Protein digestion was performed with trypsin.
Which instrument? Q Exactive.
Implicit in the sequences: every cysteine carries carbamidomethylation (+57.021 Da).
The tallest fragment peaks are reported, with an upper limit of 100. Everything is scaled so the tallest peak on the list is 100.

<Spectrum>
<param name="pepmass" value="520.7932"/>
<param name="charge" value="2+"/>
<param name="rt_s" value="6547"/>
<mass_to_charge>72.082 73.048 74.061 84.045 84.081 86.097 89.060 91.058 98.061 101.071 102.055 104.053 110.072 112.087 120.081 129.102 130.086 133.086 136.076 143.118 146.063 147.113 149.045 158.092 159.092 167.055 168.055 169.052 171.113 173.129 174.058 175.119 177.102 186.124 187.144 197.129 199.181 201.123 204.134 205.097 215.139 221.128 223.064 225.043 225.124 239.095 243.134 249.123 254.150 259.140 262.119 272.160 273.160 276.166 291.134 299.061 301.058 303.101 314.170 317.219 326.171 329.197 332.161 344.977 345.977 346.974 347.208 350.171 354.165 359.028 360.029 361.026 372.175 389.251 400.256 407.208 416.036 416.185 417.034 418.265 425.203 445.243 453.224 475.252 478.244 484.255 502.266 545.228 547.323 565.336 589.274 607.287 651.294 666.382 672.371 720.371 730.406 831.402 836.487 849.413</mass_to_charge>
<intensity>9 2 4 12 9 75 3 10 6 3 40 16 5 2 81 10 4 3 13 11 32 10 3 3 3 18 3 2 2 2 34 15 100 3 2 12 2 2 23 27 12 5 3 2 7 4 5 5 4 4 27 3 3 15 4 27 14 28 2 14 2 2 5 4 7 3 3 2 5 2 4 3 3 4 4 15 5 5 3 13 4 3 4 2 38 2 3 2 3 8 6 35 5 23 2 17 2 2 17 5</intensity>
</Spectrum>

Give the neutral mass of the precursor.
The calculation (m/z − 1.00728) × 2 returns 1039.572 Da.

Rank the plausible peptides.
GFGLTFTLGK
Certainty: very strong

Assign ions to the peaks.
a2: 177.10
immonium F: 120.08
immonium L/I: 86.10
b2: 205.10
b3: 262.12
y6: 666.38
y2: 204.13
y8: 836.49
y3: 317.22
y4: 418.27
y1: 147.11
y1-H2O: 129.10
immonium K-NH3: 84.08
y5: 565.34
int(TFT-H2O): 332.16
y4-H2O: 400.26
int(GLT-H2O): 254.15
y1-NH3: 130.09
immonium T: 74.06
int(GLT): 272.16
y2-H2O: 186.12
y5-H2O: 547.32
int(TFT): 350.17

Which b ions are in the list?
b2 and b3.

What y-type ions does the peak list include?
y1, y2, y3, y4, y5, y6 and y8.

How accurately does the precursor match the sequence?
The deviation from the calculated m/z of 520.7924 is +1.6 ppm.

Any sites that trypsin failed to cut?
There are none.